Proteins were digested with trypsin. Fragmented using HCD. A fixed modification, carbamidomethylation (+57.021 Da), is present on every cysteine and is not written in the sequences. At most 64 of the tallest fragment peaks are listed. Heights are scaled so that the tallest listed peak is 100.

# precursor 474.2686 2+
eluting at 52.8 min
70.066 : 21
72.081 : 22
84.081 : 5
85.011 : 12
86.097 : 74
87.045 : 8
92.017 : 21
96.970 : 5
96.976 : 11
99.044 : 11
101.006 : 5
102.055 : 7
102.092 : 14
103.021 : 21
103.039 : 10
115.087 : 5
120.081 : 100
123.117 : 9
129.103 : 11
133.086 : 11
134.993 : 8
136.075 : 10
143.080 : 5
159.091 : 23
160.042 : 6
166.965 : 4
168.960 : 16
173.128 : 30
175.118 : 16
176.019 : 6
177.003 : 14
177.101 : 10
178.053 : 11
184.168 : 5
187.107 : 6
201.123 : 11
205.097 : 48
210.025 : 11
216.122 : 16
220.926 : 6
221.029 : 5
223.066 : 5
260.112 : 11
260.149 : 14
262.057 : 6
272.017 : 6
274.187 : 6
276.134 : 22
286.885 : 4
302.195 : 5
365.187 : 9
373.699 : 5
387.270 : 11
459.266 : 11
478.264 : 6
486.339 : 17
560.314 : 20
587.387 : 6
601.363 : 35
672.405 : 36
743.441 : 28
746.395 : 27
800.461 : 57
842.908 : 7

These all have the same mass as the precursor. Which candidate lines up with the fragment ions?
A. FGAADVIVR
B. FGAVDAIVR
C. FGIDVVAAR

The answer is A, FGAADVIVR. The matched b and y ions number 10 for A, 8 for B and 4 for C.

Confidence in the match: near certain, 99%
Identified fragments:
- Imm-V, 72.081
- Imm-L/I, 86.097
- internal AA-CO, 115.087
- Imm-F, 120.081
- internal AA, 143.080
- y1, 175.118
- a2, 177.101
- b2, 205.097
- y2, 274.187
- b3, 276.134
- y3, 387.270
- y4, 486.339
- y5, 601.363
- y6, 672.405
- y7, 743.441
- y8, 800.461